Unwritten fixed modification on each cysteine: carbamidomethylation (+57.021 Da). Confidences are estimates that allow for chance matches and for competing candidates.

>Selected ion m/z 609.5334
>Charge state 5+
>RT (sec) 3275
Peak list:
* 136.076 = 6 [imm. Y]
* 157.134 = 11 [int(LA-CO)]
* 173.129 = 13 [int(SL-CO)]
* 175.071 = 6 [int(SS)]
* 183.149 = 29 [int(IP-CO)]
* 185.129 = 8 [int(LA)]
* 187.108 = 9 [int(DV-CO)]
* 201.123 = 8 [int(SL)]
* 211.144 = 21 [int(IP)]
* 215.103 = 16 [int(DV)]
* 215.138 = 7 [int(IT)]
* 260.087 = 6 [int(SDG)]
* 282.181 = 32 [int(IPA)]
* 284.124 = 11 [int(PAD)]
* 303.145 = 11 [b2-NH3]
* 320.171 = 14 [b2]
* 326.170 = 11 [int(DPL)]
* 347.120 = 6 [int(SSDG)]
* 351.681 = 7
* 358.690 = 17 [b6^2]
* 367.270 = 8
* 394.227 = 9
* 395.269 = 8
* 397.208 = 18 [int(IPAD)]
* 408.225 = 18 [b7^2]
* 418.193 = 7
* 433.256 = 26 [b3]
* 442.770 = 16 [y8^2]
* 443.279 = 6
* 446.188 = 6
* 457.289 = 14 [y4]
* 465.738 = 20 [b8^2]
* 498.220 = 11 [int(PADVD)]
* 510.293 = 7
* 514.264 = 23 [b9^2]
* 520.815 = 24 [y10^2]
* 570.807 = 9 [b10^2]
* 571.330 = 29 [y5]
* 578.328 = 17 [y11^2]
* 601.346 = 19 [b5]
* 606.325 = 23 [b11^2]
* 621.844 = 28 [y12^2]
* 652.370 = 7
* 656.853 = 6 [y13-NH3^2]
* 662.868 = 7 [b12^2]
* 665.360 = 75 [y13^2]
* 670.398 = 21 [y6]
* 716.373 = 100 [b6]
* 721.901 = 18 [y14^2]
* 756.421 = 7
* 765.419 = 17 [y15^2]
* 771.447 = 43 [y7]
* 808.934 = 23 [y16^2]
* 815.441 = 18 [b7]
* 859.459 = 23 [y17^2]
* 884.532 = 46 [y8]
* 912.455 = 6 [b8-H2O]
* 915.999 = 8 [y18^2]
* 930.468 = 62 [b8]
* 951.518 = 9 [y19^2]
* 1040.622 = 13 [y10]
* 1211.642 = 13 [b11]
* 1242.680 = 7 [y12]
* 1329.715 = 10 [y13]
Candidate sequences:
#1 YRIPADVDPLAITSSLSSDGVLTVNGPRK isolated at M+2, probability 0.99
Chemical formula: C133H221N37O44; Theoretical neutral mass: 3040.6193 Da; Explained intensity: 94%; Backbone bonds with an ion: 22 of 28; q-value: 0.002; Protein: Alpha-crystallin B chain (CRYAB, P02510); Protein positions: 122-150; Protein's organism: Bos taurus

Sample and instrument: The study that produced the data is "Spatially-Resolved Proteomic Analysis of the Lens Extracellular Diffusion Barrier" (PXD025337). organism=Bos taurus. Sample conditions: material: lens cortex (laser capture microdissected). The peptides result from digestion with trypsin. Which instrument and fragmentation? Q Exactive Plus and HCD.